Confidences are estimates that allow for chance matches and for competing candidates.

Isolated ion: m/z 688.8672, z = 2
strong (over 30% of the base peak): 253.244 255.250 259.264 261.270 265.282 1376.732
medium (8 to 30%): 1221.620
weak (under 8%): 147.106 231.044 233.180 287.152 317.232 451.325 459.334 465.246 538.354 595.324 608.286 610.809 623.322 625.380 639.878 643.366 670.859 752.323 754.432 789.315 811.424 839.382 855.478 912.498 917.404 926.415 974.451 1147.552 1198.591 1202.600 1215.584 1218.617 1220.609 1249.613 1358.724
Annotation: y1 (451.325), b1 (465.246), y2 (538.354), a3 (595.324), b3 (623.322), y3 (625.380), y4 (754.432), b5 (839.382), y5 (855.478), y6 (912.498), b6 (926.415), parent (1376.732)
Proposed peptide: (tmtpro)-C(cam)GTESSK(tmtpro) - 90%
Molecular formula: C44[13C]14H99N11[15N]4O20S
Monoisotopic mass: 1375.7263 Da
Error: -4.7 ppm
Explained intensity: 17%
Observed mass: 1375.720 Da

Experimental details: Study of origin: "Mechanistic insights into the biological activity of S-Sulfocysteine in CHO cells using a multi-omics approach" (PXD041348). Species sampled: Cricetulus griseus. Sample details: run type: fraction series; strain: CHO-K1 GS; material: cells; extract: tryptic peptides, high pH reversed-phase fraction; fraction: fraction 2. Digestion enzyme: trypsin. MS/MS acquired on timsTOF Pro.